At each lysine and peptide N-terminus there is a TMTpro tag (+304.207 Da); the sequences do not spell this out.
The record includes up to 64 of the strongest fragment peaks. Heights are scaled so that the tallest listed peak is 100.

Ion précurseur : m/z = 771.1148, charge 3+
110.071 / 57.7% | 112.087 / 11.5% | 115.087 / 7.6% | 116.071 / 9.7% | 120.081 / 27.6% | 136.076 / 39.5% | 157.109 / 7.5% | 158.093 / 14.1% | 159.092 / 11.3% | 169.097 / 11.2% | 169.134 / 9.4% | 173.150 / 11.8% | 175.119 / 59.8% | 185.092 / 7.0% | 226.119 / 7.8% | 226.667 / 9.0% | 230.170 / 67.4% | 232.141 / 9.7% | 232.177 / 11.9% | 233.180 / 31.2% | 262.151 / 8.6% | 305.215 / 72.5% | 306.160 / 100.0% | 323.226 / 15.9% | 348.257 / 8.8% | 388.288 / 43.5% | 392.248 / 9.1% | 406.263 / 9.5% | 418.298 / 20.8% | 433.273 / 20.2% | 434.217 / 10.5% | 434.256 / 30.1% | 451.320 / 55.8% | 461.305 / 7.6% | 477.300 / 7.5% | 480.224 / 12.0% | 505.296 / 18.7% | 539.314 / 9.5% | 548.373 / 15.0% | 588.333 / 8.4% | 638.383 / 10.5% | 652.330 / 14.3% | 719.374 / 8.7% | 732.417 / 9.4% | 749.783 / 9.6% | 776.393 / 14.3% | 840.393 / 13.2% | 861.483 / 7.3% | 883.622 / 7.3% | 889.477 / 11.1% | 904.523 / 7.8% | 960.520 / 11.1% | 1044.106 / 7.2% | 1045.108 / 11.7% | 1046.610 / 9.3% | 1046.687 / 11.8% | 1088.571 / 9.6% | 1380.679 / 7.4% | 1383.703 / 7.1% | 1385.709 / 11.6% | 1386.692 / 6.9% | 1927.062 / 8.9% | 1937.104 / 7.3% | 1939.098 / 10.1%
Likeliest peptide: EAM(ox)MGLAQLYKK (uncertain) or EAM(ox)MGLAQIYKK (uncertain)
Assigned peaks for the first candidate: 136.076 -> Y immonium | 305.215 -> cleaved tag | 406.263 -> a1 | 434.256 -> b1 | 451.320 -> y1 | 477.300 -> a2 | 505.296 -> b2 | 588.333 -> b3-CH4SO | 652.330 -> b3 | 719.374 -> b4-CH4SO | 749.783 -> p-CH4SO+++ | 776.393 -> b5-CH4SO | 840.393 -> b5 | 883.622 -> y2 | 889.477 -> b6-CH4SO | 960.520 -> b7-CH4SO | 1046.687 -> y3 | 1088.571 -> b8-CH4SO

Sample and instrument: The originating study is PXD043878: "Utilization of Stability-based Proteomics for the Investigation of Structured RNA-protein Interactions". The origin of the sample is Homo sapiens. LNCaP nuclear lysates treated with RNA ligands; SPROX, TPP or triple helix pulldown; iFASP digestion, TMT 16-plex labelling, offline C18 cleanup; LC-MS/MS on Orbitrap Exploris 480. The digest was prepared with trypsin. Measured on Orbitrap Exploris 480 (HCD).